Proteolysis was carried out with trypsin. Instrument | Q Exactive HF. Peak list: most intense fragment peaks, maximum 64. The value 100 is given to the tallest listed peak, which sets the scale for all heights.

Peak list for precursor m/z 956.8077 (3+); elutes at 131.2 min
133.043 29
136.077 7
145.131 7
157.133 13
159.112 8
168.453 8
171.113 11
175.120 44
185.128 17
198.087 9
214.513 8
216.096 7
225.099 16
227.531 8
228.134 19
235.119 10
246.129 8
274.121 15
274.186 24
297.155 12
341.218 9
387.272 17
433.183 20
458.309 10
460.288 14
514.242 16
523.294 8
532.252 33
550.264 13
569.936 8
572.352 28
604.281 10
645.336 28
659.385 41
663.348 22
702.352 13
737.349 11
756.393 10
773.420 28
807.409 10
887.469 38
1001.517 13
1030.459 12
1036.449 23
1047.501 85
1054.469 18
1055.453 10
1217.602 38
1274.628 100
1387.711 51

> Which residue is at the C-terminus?
It is arginine (R).

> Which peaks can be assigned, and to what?
y13 (1274.628) | y10 (1047.501) | y14 (1387.711) | y1 (175.120) | y7 (659.385) | y9 (887.469) | y12 (1217.602) | b5-H2O (532.252) | imm C(cam) (133.043) | y8 (773.420) | b6-H2O (645.336) | y6 (572.352) | y2 (274.186) | b10-H2O (1036.449) | b6 (663.348) | b4-H2O (433.183) | IGG internal (228.134) | b10 (1054.469) | y3 (387.272) | AL internal (185.128) | HS internal (225.099) | C[Carbamidomethyl]I internal (274.121) | b5 (550.264) | AL-CO internal (157.133) | b7-H2O (702.352) | IG internal (171.113) | PH internal (235.119) | b8 (807.409) | y4 (458.309) | y8-NH3 (756.393) | GAS-H2O internal (198.087) | IGGI internal (341.218) | C[Carbamidomethyl]I-CO internal (246.129) | GAS internal (216.096)

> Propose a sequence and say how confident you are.
EPHSVIGSSC[Carbamidomethyl]IGASVIGGIC[Carbamidomethyl]NNSGGALVR (confident)

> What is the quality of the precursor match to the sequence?
The deviation from the calculated m/z of 956.8079 is -0.2 ppm.